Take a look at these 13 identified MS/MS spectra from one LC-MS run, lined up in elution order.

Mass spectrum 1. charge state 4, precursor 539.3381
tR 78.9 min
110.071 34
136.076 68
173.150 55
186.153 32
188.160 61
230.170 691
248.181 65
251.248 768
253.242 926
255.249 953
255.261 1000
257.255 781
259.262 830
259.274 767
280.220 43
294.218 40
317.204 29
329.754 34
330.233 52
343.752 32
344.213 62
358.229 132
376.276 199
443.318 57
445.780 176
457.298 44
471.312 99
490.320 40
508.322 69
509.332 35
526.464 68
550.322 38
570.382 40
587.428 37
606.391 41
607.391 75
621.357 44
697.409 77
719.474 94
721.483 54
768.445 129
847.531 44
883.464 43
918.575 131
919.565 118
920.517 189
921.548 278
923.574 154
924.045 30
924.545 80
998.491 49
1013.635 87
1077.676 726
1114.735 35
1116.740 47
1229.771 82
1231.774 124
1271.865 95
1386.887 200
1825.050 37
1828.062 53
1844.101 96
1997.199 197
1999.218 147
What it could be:
1) (tmt)-K(tmt)VIK(tmt)DDAGTYK(tmt) (0.90)
Organism: Mytilus galloprovincialis
Explained peaks: 136.08 (immonium Y), 230.17 (tag ion), 294.22 (b(1)++), 343.75 (b(2)++), 376.28 (y(1)), 587.43 (b(1)), 697.41 (y(4)), 768.45 (y(5)), 883.46 (y(6)), 998.49 (y(7)), 1077.68 (parent++), 1271.87 (b(5)), 1386.89 (b(6))

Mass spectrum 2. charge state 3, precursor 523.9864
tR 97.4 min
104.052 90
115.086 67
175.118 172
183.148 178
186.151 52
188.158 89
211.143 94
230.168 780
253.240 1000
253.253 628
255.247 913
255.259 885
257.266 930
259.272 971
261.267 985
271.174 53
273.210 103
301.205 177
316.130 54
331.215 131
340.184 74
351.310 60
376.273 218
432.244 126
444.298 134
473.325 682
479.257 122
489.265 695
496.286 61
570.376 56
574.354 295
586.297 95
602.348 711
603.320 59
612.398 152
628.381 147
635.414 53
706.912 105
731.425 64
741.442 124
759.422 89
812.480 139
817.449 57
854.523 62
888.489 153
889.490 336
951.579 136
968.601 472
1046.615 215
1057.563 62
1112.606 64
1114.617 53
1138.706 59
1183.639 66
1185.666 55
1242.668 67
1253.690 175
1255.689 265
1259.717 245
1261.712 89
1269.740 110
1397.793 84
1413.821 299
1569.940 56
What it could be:
1) (tmt)-AMGLPLERPK(tmt) (0.99)
Organism: Mytilus galloprovincialis
Explained peaks: 104.05 (immonium M), 230.17 (tag ion), 273.21 (a(1)), 301.21 (b(1)), 340.18 (int(PLE)), 376.27 (y(1)), 432.24 (b(2)), 473.33 (y(2)), 489.27 (b(3)), 496.29 (int(PLER)), 574.35 (a(4)), 602.35 (b(4)), 612.40 (y(3)-NH3), 741.44 (y(4)-NH3), 812.48 (b(6)), 854.52 (y(5)-NH3), 951.58 (y(6)-NH3), 968.60 (y(6)), 1138.71 (y(8)), 1269.74 (y(9)), 1569.94 (parent)

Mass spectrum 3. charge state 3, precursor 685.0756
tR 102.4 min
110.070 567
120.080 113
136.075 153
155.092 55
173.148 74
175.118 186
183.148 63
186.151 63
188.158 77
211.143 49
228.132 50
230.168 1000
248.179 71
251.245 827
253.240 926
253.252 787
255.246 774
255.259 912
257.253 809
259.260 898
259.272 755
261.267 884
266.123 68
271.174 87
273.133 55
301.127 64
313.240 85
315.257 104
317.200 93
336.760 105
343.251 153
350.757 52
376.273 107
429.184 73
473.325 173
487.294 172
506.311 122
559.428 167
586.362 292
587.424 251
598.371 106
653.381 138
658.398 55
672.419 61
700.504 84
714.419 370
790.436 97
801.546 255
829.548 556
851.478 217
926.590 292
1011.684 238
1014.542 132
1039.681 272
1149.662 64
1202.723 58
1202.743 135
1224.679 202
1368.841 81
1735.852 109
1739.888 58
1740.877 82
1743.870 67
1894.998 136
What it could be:
1) (tmt)-K(tmt)LEPIYHQVGAALR (0.99)
Organism: Mytilus galloprovincialis
Explained peaks: 110.07 (immonium H), 136.08 (immonium Y), 175.12 (y(1)), 228.13 (int(VGA)), 230.17 (tag ion), 271.17 (y(2)-NH3), 350.76 (b(2)++), 429.18 (int(YHQ)), 487.29 (y(5)), 559.43 (a(1)), 586.36 (y(6)), 587.42 (b(1)), 700.50 (b(2)), 714.42 (y(7)), 801.55 (a(3)), 829.55 (b(3)), 851.48 (y(8)), 1011.68 (a(5)), 1014.54 (y(9)), 1039.68 (b(5)), 1202.74 (b(6)), 1224.68 (y(11))

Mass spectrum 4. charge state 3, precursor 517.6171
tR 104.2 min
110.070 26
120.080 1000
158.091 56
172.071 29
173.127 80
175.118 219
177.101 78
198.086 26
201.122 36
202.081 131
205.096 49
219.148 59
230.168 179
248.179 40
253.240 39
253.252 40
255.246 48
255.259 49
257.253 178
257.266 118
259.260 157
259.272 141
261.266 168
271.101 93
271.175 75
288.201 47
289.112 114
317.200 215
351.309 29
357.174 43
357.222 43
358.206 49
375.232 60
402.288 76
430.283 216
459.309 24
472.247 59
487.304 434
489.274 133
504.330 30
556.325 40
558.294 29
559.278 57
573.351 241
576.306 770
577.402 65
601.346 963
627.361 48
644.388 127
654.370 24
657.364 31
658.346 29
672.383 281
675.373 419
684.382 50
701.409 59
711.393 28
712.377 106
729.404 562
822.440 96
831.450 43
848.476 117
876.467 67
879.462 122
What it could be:
1) (tmt)-SLGNAGFVSNSIR (0.99)
Organism: Mytilus galloprovincialis
Explained peaks: 120.08 (immonium F), 158.09 (y(1)-NH3), 172.07 (int(GN)), 173.13 (int(SI-CO)), 175.12 (y(1)), 177.10 (int(GF-CO)), 201.12 (int(SI)), 202.08 (int(SN)), 205.10 (int(GF)), 230.17 (tag ion), 271.10 (int(SNS-H2O)), 271.18 (y(2)-NH3), 288.20 (y(2)), 289.11 (int(SNS)), 317.20 (b(1)), 357.22 (y(3)-H2O), 358.21 (y(3)-NH3), 375.23 (y(3)), 402.29 (a(2)), 430.28 (b(2)), 459.31 (a(3)), 472.25 (y(4)-NH3), 487.30 (b(3)), 489.27 (y(4)), 558.29 (y(5)-H2O), 559.28 (y(5)-NH3), 573.35 (a(4)), 576.31 (y(5)), 601.35 (b(4)), 644.39 (a(5)), 654.37 (b(5)-H2O), 657.36 (y(6)-H2O), 658.35 (y(6)-NH3), 672.38 (b(5)), 675.37 (y(6)), 701.41 (a(6)), 711.39 (b(6)-H2O), 712.38 (b(6)-NH3), 729.40 (b(6)), 822.44 (y(7)), 848.48 (a(7)), 876.47 (b(7)), 879.46 (y(8))

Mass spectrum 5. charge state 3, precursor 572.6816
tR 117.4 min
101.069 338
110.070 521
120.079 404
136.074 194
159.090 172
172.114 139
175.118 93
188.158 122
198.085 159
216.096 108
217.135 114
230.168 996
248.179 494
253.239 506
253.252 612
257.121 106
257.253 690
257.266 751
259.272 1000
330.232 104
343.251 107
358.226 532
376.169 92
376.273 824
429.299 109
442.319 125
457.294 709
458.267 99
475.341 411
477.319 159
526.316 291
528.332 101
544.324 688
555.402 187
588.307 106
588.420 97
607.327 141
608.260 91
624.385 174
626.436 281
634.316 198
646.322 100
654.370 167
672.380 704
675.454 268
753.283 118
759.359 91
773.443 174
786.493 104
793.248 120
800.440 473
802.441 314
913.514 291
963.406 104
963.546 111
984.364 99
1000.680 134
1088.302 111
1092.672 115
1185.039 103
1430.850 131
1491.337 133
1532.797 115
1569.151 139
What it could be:
1) (tmt)-QVSQQLQSLVK(tmt) (0.99)
Organism: Mytilus galloprovincialis
Explained peaks: 101.07 (immonium Q), 230.17 (tag ion), 330.23 (a(1)), 358.23 (b(1)), 376.27 (y(1)), 429.30 (a(2)), 457.29 (b(2)), 475.34 (y(2)), 526.32 (b(3)-H2O), 544.32 (b(3)), 588.42 (y(3)), 654.37 (b(4)-H2O), 672.38 (b(4)), 675.45 (y(4)), 786.49 (y(5)-NH3), 800.44 (b(5)), 913.51 (b(6))

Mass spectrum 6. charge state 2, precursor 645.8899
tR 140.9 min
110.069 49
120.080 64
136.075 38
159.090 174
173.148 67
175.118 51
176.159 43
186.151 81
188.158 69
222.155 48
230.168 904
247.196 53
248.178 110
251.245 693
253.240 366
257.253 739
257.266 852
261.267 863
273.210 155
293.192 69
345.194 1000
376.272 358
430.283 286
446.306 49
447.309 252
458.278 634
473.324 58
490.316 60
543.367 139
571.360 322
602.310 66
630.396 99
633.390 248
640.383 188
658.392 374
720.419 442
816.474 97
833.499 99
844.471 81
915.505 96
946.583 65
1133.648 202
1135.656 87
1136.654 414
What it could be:
1) (tmt)-DLLSWAK(tmt) (0.99)
Explained peaks: 159.09 (immonium W), 230.17 (tag ion), 345.19 (b(1)), 376.27 (y(1)), 430.28 (a(2)), 447.31 (y(2)), 458.28 (b(2)), 543.37 (a(3)), 571.36 (b(3)), 630.40 (a(4)), 633.39 (y(3)), 640.38 (b(4)-H2O), 658.39 (b(4)), 720.42 (y(4)), 816.47 (y(5)-NH3), 833.50 (y(5)), 844.47 (b(5)), 915.51 (b(6)), 946.58 (y(6))

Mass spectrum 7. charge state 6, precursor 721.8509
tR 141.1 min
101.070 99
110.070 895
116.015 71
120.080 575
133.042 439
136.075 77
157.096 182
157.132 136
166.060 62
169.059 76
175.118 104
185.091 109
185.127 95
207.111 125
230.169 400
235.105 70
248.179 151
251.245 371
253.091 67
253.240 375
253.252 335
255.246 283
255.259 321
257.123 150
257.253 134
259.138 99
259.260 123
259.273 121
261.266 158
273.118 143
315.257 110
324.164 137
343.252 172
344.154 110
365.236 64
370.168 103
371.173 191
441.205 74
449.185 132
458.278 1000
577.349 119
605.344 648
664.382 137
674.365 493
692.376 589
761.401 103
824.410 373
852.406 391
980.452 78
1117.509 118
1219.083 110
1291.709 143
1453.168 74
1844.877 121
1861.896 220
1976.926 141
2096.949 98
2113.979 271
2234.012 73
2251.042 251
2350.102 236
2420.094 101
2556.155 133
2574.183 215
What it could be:
1) (tmt)-IDFSC(cam)PSGQAISFIHSVHHDYYEDRK(tmt)WSLGC(cam)R (0.90)
Organism: Mytilus galloprovincialis
Explained peaks: 101.07 (immonium Q), 110.07 (immonium H), 120.08 (immonium F), 133.04 (immonium C(cam)), 136.08 (immonium Y), 157.10 (int(PS-CO)), 157.13 (int(AI-CO)), 175.12 (y(1)), 185.09 (int(PS)), 185.13 (int(AI)), 207.11 (int(FS-CO)), 230.17 (tag ion), 235.11 (int(FS)), 253.09 (int(HD)), 257.12 (int(GQA)), 273.12 (int(SGQ)), 315.26 (a(1)), 324.16 (int(HSV)), 343.25 (b(1)), 344.15 (int(SGQA)), 370.17 (int(PSGQ)), 441.21 (int(PSGQA)), 458.28 (b(2)), 577.35 (a(3)), 605.34 (b(3)), 664.38 (a(4)), 674.37 (b(4)-H2O), 692.38 (b(4)), 824.41 (a(5)), 852.41 (b(5)), 980.45 (y(13)-NH3++), 1117.51 (y(15)-NH3++), 1219.08 (y(17)++), 1291.71 (y(8)), 1844.88 (y(12)-NH3), 1861.90 (y(12)), 1976.93 (y(13)), 2096.95 (y(14)-NH3), 2113.98 (y(14)), 2234.01 (y(15)-NH3), 2251.04 (y(15)), 2350.10 (y(16)), 2420.09 (y(17)-NH3), 2556.16 (y(18)-H2O), 2574.18 (y(18))

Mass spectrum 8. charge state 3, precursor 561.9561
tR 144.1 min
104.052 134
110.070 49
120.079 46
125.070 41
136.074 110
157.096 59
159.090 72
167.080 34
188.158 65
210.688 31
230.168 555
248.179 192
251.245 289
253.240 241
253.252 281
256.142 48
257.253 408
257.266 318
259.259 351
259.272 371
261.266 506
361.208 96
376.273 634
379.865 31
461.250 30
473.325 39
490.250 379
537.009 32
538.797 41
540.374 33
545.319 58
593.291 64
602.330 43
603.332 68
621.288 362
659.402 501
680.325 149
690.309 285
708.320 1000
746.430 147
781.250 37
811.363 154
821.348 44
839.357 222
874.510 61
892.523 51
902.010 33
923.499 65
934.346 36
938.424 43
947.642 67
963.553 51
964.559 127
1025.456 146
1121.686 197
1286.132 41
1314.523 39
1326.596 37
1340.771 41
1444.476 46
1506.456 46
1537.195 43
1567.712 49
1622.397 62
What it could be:
1) (tmt)-MEMSMVSPWK(tmt) (0.99)
Organism: Mytilus galloprovincialis
Explained peaks: 104.05 (immonium M), 159.09 (immonium W), 230.17 (tag ion), 361.21 (b(1)), 376.27 (y(1)), 490.25 (b(2)), 545.32 (y(2)-NH3), 593.29 (a(3)), 621.29 (b(3)), 659.40 (y(3)), 680.33 (a(4)), 690.31 (b(4)-H2O), 708.32 (b(4)), 746.43 (y(4)), 811.36 (a(5)), 821.35 (b(5)-H2O), 839.36 (b(5)), 938.42 (b(6)), 1025.46 (b(7))

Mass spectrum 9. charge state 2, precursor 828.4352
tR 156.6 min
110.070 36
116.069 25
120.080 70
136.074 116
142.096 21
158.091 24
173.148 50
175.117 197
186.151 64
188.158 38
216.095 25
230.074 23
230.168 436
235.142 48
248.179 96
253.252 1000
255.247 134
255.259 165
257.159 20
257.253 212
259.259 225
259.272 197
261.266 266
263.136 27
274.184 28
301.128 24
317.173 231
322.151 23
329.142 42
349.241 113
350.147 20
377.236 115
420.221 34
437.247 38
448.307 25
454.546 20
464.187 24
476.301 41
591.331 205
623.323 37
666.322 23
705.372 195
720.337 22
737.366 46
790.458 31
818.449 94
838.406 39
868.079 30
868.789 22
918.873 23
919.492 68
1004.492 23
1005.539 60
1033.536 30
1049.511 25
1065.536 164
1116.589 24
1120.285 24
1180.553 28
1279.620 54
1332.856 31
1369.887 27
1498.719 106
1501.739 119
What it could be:
1) (tmt)-FVDNLTNWYVR (0.99)
Organism: Mytilus galloprovincialis
Explained peaks: 120.08 (immonium F), 136.07 (immonium Y), 158.09 (y(1)-NH3), 175.12 (y(1)), 230.17 (tag ion), 257.16 (y(2)-NH3), 274.18 (y(2)), 329.14 (int(VDN)), 349.24 (a(1)), 377.24 (b(1)), 420.22 (y(3)-NH3), 437.25 (y(3)), 448.31 (a(2)), 464.19 (int(NWY)), 476.30 (b(2)), 591.33 (b(3)), 623.32 (y(4)), 705.37 (b(4)), 720.34 (y(5)-NH3), 737.37 (y(5)), 790.46 (a(5)), 818.45 (b(5)), 838.41 (y(6)), 919.49 (b(6)), 1005.54 (a(7)), 1033.54 (b(7)), 1065.54 (y(8)), 1180.55 (y(9)), 1279.62 (y(10))

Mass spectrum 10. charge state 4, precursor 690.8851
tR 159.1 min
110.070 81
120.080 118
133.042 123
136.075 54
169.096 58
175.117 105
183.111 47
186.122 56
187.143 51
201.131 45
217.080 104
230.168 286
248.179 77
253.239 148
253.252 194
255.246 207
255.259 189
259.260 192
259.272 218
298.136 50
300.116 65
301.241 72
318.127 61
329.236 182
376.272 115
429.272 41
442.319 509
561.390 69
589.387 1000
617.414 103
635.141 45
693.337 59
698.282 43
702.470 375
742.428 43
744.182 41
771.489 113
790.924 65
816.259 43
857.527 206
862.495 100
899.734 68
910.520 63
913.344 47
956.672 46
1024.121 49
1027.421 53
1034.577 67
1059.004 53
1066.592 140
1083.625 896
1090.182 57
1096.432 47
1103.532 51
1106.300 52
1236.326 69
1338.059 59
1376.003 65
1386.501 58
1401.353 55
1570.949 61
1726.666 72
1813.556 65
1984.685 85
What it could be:
1) (tmt)-VLFIC(cam)TANVTDTIPEPLK(tmt)DR (0.90)
Organism: Mytilus galloprovincialis
Explained peaks: 120.08 (immonium F), 133.04 (immonium C(cam)), 175.12 (y(1)), 217.08 (int(TD)), 230.17 (tag ion), 300.12 (int(TDT-H2O)), 301.24 (a(1)), 318.13 (int(TDT)), 329.24 (b(1)), 429.27 (y(5)++), 442.32 (b(2)), 561.39 (a(3)), 589.39 (b(3)), 702.47 (b(4)), 857.53 (y(5)), 862.50 (b(5)), 1034.58 (b(7)), 1066.59 (y(7)-NH3), 1083.63 (y(7))

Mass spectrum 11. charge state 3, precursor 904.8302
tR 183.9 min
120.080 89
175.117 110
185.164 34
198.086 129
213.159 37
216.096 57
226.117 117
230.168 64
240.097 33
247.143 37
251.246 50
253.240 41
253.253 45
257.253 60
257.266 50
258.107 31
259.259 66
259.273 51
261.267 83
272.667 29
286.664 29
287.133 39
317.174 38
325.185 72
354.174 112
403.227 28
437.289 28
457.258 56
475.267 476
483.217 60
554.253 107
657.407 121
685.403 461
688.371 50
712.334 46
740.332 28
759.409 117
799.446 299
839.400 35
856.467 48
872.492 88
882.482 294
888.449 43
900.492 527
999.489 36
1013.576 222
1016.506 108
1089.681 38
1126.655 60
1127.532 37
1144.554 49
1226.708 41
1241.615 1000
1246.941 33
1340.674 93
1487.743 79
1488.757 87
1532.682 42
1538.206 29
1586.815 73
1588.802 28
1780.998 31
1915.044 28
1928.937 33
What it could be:
1) (tmt)-SGTPINTIIVFVPQQEAWVVER (0.99)
Organism: Mytilus galloprovincialis
Explained peaks: 120.08 (immonium F), 175.12 (y(1)), 185.16 (int(IV-CO)), 198.09 (int(NT-H2O)), 213.16 (int(IV)), 216.10 (int(NT)), 226.12 (int(PQ)), 230.17 (tag ion), 240.10 (int(QE-H2O)), 247.14 (int(VF)), 258.11 (int(QE)), 287.13 (y(2)-NH3), 325.19 (int(PIN)), 354.17 (int(PQQ)), 403.23 (y(3)), 457.26 (b(3)-H2O), 475.27 (b(3)), 483.22 (int(PQQE)), 554.25 (int(PQQEA)), 657.41 (a(5)), 685.40 (b(5)), 688.37 (y(5)), 740.33 (int(PQQEAW)), 759.41 (y(6)), 799.45 (b(6)), 872.49 (a(7)), 882.48 (b(7)-H2O), 888.45 (y(7)), 900.49 (b(7)), 999.49 (y(8)-NH3), 1013.58 (b(8)), 1016.51 (y(8)), 1126.66 (b(9)), 1127.53 (y(9)-NH3), 1144.55 (y(9)), 1241.62 (y(10)), 1340.67 (y(11)), 1487.74 (y(12)), 1488.76 (y(12) isotope), 1586.82 (y(13))

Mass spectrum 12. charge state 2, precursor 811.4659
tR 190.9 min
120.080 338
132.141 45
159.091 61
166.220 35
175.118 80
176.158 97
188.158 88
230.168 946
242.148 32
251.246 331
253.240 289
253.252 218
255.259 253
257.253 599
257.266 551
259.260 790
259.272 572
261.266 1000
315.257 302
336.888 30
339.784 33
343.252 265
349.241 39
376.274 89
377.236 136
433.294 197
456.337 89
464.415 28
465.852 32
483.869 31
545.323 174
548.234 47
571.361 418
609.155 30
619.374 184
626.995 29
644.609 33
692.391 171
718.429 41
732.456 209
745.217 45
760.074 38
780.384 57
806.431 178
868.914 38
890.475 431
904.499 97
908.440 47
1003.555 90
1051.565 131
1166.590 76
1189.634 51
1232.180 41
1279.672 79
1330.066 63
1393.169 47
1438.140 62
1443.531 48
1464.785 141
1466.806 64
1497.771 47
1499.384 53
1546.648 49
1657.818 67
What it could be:
1) (tmt)-ILDFGDLWGK(tmt) (0.99)
Explained peaks: 120.08 (immonium F), 159.09 (immonium W), 230.17 (tag ion), 315.26 (a(1)), 343.25 (b(1)), 376.27 (y(1)), 433.29 (y(2)), 456.34 (b(2)), 571.36 (b(3)), 619.37 (y(3)), 718.43 (b(4)), 732.46 (y(4)), 890.48 (b(6)), 904.50 (y(6)), 1003.56 (b(7)), 1051.57 (y(7)), 1166.59 (y(8)), 1189.63 (b(8)), 1279.67 (y(9))

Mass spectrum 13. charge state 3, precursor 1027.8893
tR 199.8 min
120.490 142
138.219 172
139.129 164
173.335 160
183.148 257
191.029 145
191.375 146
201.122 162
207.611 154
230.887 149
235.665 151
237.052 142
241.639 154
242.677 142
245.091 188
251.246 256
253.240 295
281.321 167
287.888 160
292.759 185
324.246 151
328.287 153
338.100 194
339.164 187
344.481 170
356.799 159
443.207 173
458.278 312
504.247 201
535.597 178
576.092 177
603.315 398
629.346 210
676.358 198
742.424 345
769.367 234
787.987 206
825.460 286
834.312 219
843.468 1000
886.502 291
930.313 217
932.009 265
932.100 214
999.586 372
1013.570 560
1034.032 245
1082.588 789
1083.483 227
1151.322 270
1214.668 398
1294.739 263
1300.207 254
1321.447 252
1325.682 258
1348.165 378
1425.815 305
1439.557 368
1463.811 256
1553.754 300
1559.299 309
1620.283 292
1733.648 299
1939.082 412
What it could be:
1) (tmt)-LDNGLTVASLENNSPISQIALVVNAGSR (0.90)
Explained peaks: 458.28 (b(2)), 504.25 (y(5)), 603.32 (y(6)), 629.35 (b(4)), 742.42 (b(5)), 825.46 (b(6)-H2O), 843.47 (b(6)), 886.50 (y(9)), 999.59 (y(10)), 1013.57 (b(8)), 1082.59 (b(9)-H2O), 1214.67 (y(12))

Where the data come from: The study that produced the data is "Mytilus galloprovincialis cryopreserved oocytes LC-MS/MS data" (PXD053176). Source organism: Mytilus galloprovincialis. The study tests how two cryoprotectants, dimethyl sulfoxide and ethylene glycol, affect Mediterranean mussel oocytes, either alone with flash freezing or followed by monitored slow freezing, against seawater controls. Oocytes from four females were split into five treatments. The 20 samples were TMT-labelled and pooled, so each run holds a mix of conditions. Proteins were proteolysed with trypsin. The instrument in this experiment was LTQ Orbitrap Elite.